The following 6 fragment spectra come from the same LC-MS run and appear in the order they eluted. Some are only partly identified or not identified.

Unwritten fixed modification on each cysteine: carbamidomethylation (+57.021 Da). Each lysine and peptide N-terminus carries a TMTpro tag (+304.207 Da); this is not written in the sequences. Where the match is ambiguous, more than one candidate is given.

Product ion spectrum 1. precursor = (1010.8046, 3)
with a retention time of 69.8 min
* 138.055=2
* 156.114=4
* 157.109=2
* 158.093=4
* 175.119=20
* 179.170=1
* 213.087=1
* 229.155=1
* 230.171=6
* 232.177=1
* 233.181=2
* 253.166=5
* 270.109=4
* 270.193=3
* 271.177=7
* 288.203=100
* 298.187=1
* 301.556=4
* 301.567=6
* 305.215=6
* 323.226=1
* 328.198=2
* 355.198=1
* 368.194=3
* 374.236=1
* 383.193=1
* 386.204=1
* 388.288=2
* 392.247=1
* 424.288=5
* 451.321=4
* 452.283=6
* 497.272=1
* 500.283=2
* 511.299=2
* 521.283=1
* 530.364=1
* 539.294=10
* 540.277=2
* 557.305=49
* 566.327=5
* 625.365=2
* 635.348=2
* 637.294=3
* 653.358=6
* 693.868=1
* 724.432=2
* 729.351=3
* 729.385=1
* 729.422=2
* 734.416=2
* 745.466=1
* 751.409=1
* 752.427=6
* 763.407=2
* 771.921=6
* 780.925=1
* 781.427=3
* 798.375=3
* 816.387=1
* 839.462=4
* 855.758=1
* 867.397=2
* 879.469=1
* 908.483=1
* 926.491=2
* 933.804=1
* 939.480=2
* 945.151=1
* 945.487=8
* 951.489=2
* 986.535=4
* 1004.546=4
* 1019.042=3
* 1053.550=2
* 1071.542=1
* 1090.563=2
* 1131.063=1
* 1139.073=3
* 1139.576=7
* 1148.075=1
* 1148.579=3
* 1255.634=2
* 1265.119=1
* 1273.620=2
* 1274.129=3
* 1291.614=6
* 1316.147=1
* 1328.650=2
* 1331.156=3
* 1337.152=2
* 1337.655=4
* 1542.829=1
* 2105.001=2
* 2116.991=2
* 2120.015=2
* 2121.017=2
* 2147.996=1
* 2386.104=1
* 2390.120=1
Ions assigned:
y1: 175.119
y2: 288.203
y4: 500.283
y5: 557.305
y7: 729.351
y8: 816.387
b1: 452.283
b2: 566.327
b3: 653.358
b4: 752.427
b5: 839.462
b6: 926.491
y1-H2O: 157.109
y1-NH3: 158.093
y2-H2O: 270.193
y2-NH3: 271.177
y3-NH3: 386.204
y5-H2O: 539.294
y5-NH3: 540.277
y8-H2O: 798.375
y12-H3PO4++: 780.925
b3-H2O: 635.348
b4-H2O: 734.416
b6-H2O: 908.483
b7-H2O: 1071.542
a1: 424.288
a3: 625.365
a4: 724.432
PD internal: 213.087
DGP internal: 270.109
GPDL internal: 383.193
tag ion: 305.215
y12-H3PO4++ 13C: 781.427
Likeliest peptide: FNSVSSYS(ph)DSRKS(ph)SGDGPDLR picked at isotope +1 (confidence 0.25); alternatively FNSVSSYS(ph)DS(ph)RKSSGDGPDLR picked at isotope +1 (confidence 0.25); alternatively FNSVSSYSDS(ph)RKS(ph)SGDGPDLR picked at isotope +1 (confidence 0.20); alternatively FNSVSSYS(ph)DSRKSS(ph)GDGPDLR picked at isotope +1 (confidence 0.05); alternatively anything else (confidence 0.25)
Too few site-determining ions to place the modification firmly.

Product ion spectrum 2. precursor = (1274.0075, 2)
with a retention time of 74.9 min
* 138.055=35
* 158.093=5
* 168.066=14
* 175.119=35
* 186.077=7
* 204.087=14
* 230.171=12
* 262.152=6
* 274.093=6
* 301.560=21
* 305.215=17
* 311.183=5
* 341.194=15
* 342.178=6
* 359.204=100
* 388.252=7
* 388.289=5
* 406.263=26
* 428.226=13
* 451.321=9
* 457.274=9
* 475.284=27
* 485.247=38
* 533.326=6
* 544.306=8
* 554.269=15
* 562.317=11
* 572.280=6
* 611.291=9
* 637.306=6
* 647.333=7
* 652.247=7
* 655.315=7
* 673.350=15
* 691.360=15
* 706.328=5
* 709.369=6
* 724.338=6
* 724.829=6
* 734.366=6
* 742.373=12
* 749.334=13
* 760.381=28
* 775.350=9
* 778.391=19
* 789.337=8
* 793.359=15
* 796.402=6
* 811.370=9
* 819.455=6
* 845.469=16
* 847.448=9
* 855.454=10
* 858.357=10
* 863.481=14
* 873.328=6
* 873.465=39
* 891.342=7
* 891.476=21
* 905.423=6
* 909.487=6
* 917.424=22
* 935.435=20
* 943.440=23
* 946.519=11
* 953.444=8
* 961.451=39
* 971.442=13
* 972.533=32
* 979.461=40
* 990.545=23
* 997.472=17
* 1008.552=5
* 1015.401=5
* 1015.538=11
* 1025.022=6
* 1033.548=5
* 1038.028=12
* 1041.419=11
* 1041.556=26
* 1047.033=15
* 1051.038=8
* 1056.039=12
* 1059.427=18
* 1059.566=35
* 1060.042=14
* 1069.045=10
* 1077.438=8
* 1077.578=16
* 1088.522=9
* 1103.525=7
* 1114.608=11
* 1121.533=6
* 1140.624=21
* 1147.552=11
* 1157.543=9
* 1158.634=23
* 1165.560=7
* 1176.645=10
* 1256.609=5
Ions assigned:
y1: 175.119
y2: 262.152
y3: 359.204
b1: 406.263
b4: 789.337
b7: 1088.522
y1-NH3: 158.093
y3-H2O: 341.194
y3-NH3: 342.178
y4-H3PO4: 428.226
y5-H3PO4: 485.247
y6-H3PO4: 572.280
y6-H2O: 652.247
b2-H3PO4: 475.284
b3-H3PO4: 562.317
b4-H3PO4: 691.360
b5-H3PO4: 778.391
b5-H2O: 858.357
b6-H3PO4: 891.476
b6-H2O: 971.442
b7-H3PO4: 990.545
b8-H3PO4: 1077.578
b8-H2O: 1157.543
b9-H3PO4: 1176.645
b9-H2O: 1256.609
tag ion: 305.215
Likeliest peptide: TS(ph)SESIVSVPAS(ph)S(ph)TSGS(ph)PSR (confidence 0.25); alternatively TS(ph)SESIVSVPAS(ph)ST(ph)SGS(ph)PSR (confidence 0.15); alternatively TS(ph)SESIVSVPASS(ph)T(ph)SGS(ph)PSR (confidence 0.15); alternatively TSS(ph)ESIVSVPAS(ph)S(ph)TSGS(ph)PSR (confidence 0.10); alternatively anything else (confidence 0.35)
Too few site-determining ions to place the modification firmly.

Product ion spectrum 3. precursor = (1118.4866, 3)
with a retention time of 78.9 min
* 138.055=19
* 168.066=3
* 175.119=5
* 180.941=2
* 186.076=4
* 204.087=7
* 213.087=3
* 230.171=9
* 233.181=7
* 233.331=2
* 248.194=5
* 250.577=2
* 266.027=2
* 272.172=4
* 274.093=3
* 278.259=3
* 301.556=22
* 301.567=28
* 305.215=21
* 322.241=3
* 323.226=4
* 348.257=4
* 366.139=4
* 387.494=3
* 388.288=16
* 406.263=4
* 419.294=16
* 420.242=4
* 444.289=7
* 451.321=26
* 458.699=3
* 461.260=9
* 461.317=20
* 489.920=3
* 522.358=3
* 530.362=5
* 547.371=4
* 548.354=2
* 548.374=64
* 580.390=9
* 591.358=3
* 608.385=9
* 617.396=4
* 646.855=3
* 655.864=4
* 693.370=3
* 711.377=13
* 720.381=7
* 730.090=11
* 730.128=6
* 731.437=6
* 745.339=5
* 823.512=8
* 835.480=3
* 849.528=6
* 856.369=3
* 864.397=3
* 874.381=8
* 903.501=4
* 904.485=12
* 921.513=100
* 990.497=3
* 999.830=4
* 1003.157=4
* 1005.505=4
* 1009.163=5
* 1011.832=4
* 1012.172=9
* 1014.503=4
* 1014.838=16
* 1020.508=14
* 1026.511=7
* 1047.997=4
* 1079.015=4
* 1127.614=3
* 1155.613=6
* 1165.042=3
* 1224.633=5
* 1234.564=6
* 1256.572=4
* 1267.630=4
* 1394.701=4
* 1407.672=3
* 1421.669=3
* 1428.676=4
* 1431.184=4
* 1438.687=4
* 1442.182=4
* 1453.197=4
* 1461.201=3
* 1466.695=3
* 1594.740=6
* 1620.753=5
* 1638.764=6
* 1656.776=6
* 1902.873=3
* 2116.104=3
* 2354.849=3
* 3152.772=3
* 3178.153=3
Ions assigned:
y1: 451.321
y2: 548.374
b1: 461.317
b2: 608.385
b5: 921.513
b5++: 461.260
b7: 1155.613
y2-H2O: 530.362
y3-H3PO4: 617.396
y4-H3PO4: 731.437
y9-H3PO4++: 646.855
y10-H3PO4++: 711.377
b2-NH3: 591.358
b5-H2O: 903.501
b5-NH3: 904.485
b8-H3PO4: 1224.633
a2: 580.390
a7: 1127.614
tag ion: 305.215
Likeliest peptide: RFPTDYAS(ph)TS(ph)EDEFGSNRNS(ph)PK (confidence 0.45); alternatively RFPTDYAS(ph)T(ph)SEDEFGSNRNS(ph)PK (confidence 0.25); alternatively RFPTDYAST(ph)S(ph)EDEFGSNRNS(ph)PK (confidence 0.15); alternatively RFPTDYAS(ph)TSEDEFGS(ph)NRNS(ph)PK (confidence 0.05)
Too few site-determining ions to place the modification firmly.
Protein match: Centrosomal protein of 170 kDa (Cep170, Q6A065); Position in protein: 1222-1243; Organism: Mus musculus

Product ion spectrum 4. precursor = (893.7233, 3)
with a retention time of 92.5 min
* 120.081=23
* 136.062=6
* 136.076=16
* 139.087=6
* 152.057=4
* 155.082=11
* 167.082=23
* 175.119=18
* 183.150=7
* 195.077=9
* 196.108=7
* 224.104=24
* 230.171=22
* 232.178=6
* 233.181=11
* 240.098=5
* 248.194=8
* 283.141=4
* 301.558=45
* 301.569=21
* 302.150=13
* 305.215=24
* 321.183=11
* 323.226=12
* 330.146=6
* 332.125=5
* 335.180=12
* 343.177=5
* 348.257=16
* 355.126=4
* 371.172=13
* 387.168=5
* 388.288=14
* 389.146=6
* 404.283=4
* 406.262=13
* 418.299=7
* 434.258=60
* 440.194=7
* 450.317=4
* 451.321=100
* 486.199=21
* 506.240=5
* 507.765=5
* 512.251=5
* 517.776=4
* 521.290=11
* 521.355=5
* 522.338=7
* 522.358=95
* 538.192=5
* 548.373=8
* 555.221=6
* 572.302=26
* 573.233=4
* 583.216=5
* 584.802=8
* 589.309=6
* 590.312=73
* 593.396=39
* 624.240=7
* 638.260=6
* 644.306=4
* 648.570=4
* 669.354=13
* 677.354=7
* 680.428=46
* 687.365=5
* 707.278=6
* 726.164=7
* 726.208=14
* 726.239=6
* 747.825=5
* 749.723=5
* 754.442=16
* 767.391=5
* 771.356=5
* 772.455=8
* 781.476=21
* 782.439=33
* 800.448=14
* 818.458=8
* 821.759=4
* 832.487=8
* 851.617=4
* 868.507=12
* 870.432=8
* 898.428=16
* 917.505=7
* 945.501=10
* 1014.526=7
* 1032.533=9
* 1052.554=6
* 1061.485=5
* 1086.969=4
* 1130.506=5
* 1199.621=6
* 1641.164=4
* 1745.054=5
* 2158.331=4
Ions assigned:
y1: 451.321
y2: 522.358
y3: 593.396
y4: 680.428
y5: 781.476
y6: 868.507
b1: 434.258
b2: 521.290
b5: 898.428
b6: 1061.485
y8-H3PO4: 1052.554
y9-H3PO4: 1199.621
y11-H3PO4++: 677.354
b3-H3PO4: 590.312
b4-H3PO4: 687.365
b5-H3PO4: 800.448
b7-H3PO4: 1130.506
a1: 406.262
a5: 870.432
PG internal: 155.082
PGF internal: 302.150
PLYS(ph)P internal: 638.260
immonium F: 120.081
immonium Y: 136.076
tag ion: 305.215
Likeliest peptide: ESS(ph)PLYS(ph)PGFS(ph)DSTSAAK (confidence 0.90)
Formula: C95[13C]14H172N21[15N]4O46P3; Matched intensity: 48%; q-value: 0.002; Protein match: Microtubule-associated protein 1B (Map1b, P14873); Position in protein: 1787-1804; Organism: Mus musculus; Residues the ladder does not order: S3-L5, S7-D12

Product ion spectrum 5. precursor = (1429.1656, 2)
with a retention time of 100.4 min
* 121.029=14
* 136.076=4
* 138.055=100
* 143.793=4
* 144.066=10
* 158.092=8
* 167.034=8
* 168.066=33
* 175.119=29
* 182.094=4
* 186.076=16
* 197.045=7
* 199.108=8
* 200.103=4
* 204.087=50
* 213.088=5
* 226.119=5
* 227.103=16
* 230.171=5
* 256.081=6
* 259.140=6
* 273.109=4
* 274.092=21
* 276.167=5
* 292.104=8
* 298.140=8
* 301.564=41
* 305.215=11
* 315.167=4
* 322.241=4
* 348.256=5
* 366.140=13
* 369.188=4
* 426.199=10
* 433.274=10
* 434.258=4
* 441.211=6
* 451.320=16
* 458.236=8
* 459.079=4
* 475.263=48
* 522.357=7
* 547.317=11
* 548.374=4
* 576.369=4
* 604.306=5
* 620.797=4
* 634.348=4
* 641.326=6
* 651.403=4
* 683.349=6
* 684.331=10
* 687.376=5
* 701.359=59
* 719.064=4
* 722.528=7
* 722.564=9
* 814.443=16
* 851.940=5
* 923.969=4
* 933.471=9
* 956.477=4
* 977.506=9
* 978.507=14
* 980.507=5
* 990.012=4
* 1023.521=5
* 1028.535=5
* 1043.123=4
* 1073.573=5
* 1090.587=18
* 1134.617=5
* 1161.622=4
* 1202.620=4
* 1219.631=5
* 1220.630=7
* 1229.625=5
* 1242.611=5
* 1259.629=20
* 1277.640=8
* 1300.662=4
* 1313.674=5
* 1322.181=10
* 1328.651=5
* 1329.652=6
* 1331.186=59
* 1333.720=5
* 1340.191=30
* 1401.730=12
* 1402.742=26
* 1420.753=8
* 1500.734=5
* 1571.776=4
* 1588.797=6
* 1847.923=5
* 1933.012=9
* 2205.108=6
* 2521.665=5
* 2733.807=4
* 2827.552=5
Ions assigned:
y1: 175.119
y2: 276.167
y4: 475.263
y5: 604.306
y6: 701.359
y7: 814.443
y8: 977.506
y9: 1090.587
y10: 1219.631
b1: 433.274
b2: 547.317
b3: 634.348
y1-NH3: 158.092
y2-NH3: 259.140
y4-NH3: 458.236
y6-H2O: 683.349
y6-NH3: 684.331
y12-H3PO4: 1401.730
b4-H2O: 687.376
b7-H3PO4: 1073.573
b9-H3PO4: 1259.629
PEA internal: 298.140
PEAQ internal: 426.199
immonium Y: 136.076
tag ion: 305.215
y8 13C: 978.507
y10 13C: 1220.630
y12-H3PO4 13C: 1402.742
Likeliest peptide: QNSAT(ph)ERADS(ph)IEIYIPEAQTR picked at isotope +1 (confidence 0.90); alternatively QNS(ph)ATERADS(ph)IEIYIPEAQTR picked at isotope +1 (confidence 0.05)
Too few site-determining ions to place the modification firmly.
Formula: C108[13C]7H189N31[15N]2O47P2; Matched intensity: 34%; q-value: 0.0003; Protein match: Disks large-associated protein 2 (Dlgap2, Q8BJ42); Position in protein: 1038-1058; Organism: Mus musculus; Residues the ladder does not order: A4-I11, A18-Q19

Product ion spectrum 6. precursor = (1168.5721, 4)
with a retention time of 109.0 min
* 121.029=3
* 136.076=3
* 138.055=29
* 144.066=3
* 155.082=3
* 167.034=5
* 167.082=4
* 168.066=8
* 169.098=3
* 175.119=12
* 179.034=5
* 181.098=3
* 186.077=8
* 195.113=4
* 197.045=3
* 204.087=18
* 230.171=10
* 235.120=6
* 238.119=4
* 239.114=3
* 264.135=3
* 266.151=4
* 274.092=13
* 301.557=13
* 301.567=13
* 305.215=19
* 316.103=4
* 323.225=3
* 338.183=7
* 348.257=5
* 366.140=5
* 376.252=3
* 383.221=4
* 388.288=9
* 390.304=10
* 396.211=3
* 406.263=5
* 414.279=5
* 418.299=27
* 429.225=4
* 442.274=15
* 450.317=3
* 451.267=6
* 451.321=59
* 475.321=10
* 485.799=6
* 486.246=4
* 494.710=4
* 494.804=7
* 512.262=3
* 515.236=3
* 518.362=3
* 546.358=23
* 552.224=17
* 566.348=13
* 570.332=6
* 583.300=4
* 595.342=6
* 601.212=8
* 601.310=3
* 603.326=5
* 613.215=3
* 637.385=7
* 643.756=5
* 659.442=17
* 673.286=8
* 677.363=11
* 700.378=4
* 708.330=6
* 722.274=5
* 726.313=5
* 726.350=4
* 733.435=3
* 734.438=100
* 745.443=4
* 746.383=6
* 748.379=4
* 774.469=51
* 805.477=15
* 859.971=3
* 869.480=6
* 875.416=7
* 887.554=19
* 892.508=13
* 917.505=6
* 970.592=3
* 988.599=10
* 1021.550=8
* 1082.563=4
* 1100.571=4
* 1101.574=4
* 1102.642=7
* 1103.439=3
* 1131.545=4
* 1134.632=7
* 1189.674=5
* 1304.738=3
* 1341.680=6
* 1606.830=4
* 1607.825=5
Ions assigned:
y1: 451.321
y2: 566.348
y3: 637.385
y4: 734.438
y5: 805.477
y6: 892.508
y7: 1021.550
y8: 1134.632
y10: 1304.738
y15++: 917.505
b1: 418.299
b2: 475.321
b3: 546.358
b4: 659.442
b5: 774.469
b6: 887.554
b7: 988.599
b8: 1102.642
b9: 1189.674
y14-H2O++: 859.971
b7-H2O: 970.592
b14-H2O: 1606.830
a1: 390.304
a3: 518.362
PA internal: 169.098
PP internal: 195.113
PH internal: 235.120
TH internal: 239.114
PPPH internal: 429.225
PPPHTA internal: 601.310
PPHTAV internal: 603.326
tag ion: 305.215
b14-H2O 13C: 1607.825
Likeliest peptide: IGALDLTNSSSSSSPTTTTHS(ph)PAAS(ph)PPPHTAVLESAPADK picked at isotope +2 (confidence 0.10); alternatively IGALDLTNSSSSSS(ph)PTTTTHSPAAS(ph)PPPHTAVLESAPADK picked at isotope +2 (confidence 0.10); alternatively IGALDLTNSSSSSS(ph)PTTTTHS(ph)PAASPPPHTAVLESAPADK picked at isotope +2 (confidence 0.10); alternatively anything else (confidence 0.70)
Too few site-determining ions to place the modification firmly.

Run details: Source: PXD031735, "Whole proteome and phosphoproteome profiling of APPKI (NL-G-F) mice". The sample analysed here came from Mus musculus. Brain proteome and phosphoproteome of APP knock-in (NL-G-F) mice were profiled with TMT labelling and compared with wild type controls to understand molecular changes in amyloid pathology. The sample: material: brain. Enzyme: trypsin. Instrument used: Q Exactive HF. Fragmentation used: HCD.